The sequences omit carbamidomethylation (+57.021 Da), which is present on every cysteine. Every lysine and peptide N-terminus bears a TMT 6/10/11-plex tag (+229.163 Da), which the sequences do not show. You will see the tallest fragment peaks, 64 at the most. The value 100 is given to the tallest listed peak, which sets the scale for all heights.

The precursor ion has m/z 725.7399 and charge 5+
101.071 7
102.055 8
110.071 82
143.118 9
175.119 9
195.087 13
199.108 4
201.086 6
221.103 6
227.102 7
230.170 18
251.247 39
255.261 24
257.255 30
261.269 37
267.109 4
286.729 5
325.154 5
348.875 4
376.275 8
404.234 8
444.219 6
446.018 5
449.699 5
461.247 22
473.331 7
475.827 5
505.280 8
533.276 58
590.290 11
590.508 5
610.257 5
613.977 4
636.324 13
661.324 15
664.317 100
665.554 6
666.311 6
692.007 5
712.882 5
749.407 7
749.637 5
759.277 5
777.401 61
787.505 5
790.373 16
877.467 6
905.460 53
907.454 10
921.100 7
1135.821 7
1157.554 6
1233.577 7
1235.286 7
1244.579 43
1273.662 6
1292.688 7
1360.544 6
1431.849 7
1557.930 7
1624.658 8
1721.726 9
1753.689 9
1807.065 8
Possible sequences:
  SSEMIQHGITGPEAHEMCRPEEVEAEATNR (0.90)
Mods: only the fixed ones
Elemental formula: C145[13C]4H239N44[15N]O54S3
Backbone bonds with an ion: 11 of 29
From protein: dihydropyrimidinase (MGAL_10B083983, A0A8B6H9E3)
Position in protein: 253-282
Fragment ions: 101.071 [Q immonium], 102.055 [E immonium], 110.071 [H immonium], 175.119 [y1], 195.087 [int. HG], 199.108 [int. PE-CO], 201.086 [int. EA], 227.102 [int. PE], 230.170 [cleaved tag], 267.109 [int. HE], 404.234 [b2], 444.219 [y4-NH3], 461.247 [y4], 505.280 [a3], 533.276 [b3], 590.290 [y5], 636.324 [a4], 661.324 [y6], 664.317 [b4], 749.407 [a5], 777.401 [b5], 790.373 [y7], 877.467 [a6], 905.460 [b6], 1244.579 [y11]

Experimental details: Sample: Mytilus galloprovincialis. The sample: run type: fraction series; material: gills; mixed conditions: control, solvent control (acetone) and TDCPP 10 µg/L at 7 and 28 days; extract: high pH reversed-phase peptide fraction; fraction: fraction 4. Protease: trypsin. Spectra were acquired on LTQ Orbitrap Elite.